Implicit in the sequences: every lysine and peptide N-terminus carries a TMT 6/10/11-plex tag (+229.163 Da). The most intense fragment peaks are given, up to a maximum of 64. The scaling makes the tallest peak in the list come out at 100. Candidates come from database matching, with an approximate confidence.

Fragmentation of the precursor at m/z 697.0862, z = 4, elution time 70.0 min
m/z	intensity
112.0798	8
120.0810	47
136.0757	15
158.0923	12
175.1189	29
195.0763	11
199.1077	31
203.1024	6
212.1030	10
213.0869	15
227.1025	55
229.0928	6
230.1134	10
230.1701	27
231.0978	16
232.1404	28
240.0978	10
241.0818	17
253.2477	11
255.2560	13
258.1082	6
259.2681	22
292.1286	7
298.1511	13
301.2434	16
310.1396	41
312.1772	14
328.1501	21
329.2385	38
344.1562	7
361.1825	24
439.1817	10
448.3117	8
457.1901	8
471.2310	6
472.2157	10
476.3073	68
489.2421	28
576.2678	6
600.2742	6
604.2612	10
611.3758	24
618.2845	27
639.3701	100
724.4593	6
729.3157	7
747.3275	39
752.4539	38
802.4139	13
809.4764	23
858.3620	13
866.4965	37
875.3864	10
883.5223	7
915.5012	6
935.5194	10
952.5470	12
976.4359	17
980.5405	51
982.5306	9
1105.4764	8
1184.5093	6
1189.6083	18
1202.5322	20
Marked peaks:
175.1189,y1
232.1404,y2
361.1825,y3
489.2421,y4
618.2845,y5
747.3275,y6
875.3864,y7
976.4359,y8
1105.4764,y9
1202.5322,y10
329.2385,b1
476.3073,b2
639.3701,b3
752.4539,b4
809.4764,b5
866.4965,b6
980.5405,b7
158.0923,y1-NH3
344.1562,y3-NH3
471.2310,y4-H2O
472.2157,y4-NH3
600.2742,y5-H2O
729.3157,y6-H2O
858.3620,y7-NH3
1184.5093,y10-H2O
1189.6083,b9-NH3
301.2434,a1
448.3117,a2
611.3758,a3
724.4593,a4
952.5470,a7
199.1077,int PE-CO
203.1024,int ET-CO
212.1030,int NP
213.0869,int ET-H2O
227.1025,int PE
229.0928,int GGN
230.1134,int TQ
231.0978,int ET
240.0978,int QE-H2O
258.1082,int QE
310.1396,int PET-H2O
328.1501,int PET
457.1901,int PETE
604.2612,int PETEF
120.0810,Imm-F
136.0757,Imm-Y
230.1701,whole tag
Candidate: VFYLGGNPETEFPETQEEQQ(deam)GR - 98%
Formula: C120[13C]4H182N29[15N]O43
Monoisotopic mass: 2784.3082 Da
Cleavages seen: 17 of 21
Order not fixed by the main ion series: P8-F12

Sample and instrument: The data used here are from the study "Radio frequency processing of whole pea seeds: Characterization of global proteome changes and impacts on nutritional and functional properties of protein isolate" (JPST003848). Species of origin: Lathyrus oleraceus subsp. oleraceus. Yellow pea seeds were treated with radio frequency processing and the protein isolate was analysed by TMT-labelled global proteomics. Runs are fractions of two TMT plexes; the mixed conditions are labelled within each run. Conditions of this sample: material: seed protein isolate. Peptides were produced with trypsin as the protease. Spectrometer: Q Exactive.